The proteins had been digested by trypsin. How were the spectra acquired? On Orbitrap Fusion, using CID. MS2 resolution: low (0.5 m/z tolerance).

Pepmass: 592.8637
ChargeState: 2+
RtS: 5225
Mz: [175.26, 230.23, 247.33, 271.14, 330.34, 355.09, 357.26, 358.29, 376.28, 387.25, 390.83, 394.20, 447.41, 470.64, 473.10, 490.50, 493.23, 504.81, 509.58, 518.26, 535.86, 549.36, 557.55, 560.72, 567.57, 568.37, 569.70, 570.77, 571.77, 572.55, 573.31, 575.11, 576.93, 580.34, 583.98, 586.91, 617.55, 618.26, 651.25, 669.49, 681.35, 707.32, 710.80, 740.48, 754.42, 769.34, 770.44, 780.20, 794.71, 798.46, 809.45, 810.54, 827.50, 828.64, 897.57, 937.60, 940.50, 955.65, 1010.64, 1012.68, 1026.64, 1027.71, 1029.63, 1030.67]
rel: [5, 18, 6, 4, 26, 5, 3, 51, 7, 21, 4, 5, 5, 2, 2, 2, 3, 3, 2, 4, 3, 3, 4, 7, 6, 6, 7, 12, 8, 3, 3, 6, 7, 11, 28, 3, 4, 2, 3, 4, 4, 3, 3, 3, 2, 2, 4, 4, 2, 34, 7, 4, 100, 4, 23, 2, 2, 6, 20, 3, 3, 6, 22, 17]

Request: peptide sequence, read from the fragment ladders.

The precursor is at m/z 592.8637, its charge is 2+, and its neutral mass is 1183.713 Da.

y series from the C-terminal end, starting value H2O + H+ (19.018):
y1 175.26: +156.24 = R
y3 387.25: +211.99 = a gap consistent with D + P, or L/I + V
y(n) 827.50: +440.25 = a stretch of undetermined residues
Mass difference, last y ion to MH+: 357.22 = Q with the terminal +229.16

b series read N-terminus first; origin at a proton (1.007):
b1 358.29: +357.28 = Q with the terminal +229.16
b3 568.37: +210.08 = a gap consistent with L/I + P
b4 669.49: +101.12 = T
b5 798.46: +128.97 = E
b6 897.57: +99.11 = V
b7 1010.64: +113.07 = L/I
MH+ - H2O - last b ion: 156.07 = R

Together the steps give (tmt)-Q[gap 210.08]TEVLR, with each open stretch written as its mass. L stands for leucine or isoleucine, which have the same mass.

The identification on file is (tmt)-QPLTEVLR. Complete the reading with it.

The gap of 210.08 is PL, calculated 210.137.
Whole peptide: calculated 1183.713 Da, measured 1183.713.

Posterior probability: 98%
What each peak is: 175.26 y1, 387.25 y3, 827.50 y7, 358.29 b1, 568.37 b3, 669.49 b4, 798.46 b5, 897.57 b6, 1010.64 b7, 271.14 y2-NH3, 809.45 y7-H2O, 330.34 a1, 770.44 a5, 583.98 precursor-H2O^2, 828.64 y7 M+1